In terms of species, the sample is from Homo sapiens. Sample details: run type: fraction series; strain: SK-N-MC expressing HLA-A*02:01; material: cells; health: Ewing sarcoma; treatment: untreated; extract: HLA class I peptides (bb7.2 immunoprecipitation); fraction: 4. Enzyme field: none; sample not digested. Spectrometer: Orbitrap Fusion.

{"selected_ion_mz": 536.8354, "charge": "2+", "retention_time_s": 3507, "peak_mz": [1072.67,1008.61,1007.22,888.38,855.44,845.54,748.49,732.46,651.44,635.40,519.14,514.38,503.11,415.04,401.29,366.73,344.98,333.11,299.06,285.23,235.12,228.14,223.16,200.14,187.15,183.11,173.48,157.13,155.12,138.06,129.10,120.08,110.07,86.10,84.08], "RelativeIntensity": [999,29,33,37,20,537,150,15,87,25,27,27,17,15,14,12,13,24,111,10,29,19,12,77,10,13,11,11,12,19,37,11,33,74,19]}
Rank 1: NLPPHIIRL
Certainty: secure, 99%
Runners-up: none found
Intensity explained: 78% | Bond coverage: 5 of 8 | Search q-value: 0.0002 | From protein: Ubiquitin-conjugating enzyme E2 S (UBE2S, Q16763) | Residues: 7-15 | Stretches of unproven order: N1-L2, I7-L9
Interpreted peaks:
86.10	imm(L/I)
110.07	imm(H)
200.14	a2
228.14	b2
401.29	y3
514.38	y4
651.44	y5
748.49	y6
845.54	y7
1072.67	precursor